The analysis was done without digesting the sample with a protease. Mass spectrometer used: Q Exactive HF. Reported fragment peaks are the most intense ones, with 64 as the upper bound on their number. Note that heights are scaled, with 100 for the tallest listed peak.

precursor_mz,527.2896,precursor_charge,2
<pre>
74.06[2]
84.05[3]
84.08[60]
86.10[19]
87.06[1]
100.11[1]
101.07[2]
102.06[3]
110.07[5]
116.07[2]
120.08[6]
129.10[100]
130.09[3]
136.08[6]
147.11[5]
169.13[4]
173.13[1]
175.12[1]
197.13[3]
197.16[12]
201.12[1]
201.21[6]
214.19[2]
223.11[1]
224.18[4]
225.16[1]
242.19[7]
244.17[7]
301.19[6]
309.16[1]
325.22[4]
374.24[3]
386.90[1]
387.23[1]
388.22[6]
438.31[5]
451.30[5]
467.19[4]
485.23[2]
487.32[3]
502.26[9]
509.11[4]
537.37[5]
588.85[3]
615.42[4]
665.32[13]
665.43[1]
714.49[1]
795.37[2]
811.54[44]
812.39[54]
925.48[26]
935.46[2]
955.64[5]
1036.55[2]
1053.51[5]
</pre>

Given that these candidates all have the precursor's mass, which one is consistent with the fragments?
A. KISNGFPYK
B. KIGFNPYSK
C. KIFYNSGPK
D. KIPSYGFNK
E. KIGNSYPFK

The answer is C.

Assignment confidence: secure
Interpreted peaks:
129.10 → y_1-H2O
84.08 → Imm-K-NH3
812.39 → y_7
925.48 → y_8
86.10 → Imm-L/I
665.32 → y_6
502.26 → y_5
244.17 → y_2
242.19 → b_2
136.08 → Imm-Y
120.08 → Imm-F
388.22 → y_4
301.19 → y_3
147.11 → y_1
224.18 → b_2-H2O
130.09 → y_1-NH3
214.19 → a_2
795.37 → y_7-NH3
485.23 → y_5-NH3
225.16 → b_2-NH3
87.06 → Imm-N